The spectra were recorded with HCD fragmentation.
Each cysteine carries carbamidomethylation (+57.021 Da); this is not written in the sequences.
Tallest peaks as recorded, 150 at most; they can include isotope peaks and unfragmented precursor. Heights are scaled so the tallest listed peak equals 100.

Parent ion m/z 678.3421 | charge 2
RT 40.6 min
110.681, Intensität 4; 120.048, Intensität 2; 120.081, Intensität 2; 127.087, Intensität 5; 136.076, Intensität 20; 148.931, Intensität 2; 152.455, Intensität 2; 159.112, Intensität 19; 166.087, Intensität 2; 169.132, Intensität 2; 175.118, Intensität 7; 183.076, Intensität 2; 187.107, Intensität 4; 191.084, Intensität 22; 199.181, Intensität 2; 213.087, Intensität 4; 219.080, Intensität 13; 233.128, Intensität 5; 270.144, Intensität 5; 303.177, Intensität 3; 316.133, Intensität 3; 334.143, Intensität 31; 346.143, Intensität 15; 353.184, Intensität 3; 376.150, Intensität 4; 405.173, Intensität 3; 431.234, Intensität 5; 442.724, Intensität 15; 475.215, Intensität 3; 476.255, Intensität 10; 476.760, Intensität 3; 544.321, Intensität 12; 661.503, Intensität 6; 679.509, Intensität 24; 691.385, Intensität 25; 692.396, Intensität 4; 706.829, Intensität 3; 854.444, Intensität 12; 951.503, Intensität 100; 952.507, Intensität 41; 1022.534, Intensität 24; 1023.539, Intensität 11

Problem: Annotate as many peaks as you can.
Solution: imm F at 120.08, imm Y at 136.08, a2 at 159.11, y1 at 175.12, b2 at 187.11, int M(ox)A-CO at 191.08, int M(ox)A at 219.08, b3-CH4SO at 270.14, y2 at 303.18, b3-H2O at 316.13, b3 at 334.14, y3 at 431.23, y7++ at 476.26, y7++ isotope at 476.76, y4 at 544.32, y5 at 691.39, y6 at 854.44, y7 at 951.50, y7 isotope at 952.51, y8 at 1022.53, y8 isotope at 1023.54

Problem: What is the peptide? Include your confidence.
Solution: SVM(ox)APYFLQQR 99%

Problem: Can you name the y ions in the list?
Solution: y1, y2, y3, y4, y5, y6, y7 and y8.

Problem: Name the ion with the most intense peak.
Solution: m/z 951.503 is due to y7, that is, the last 7 residues (PYFLQQR), charge 1+.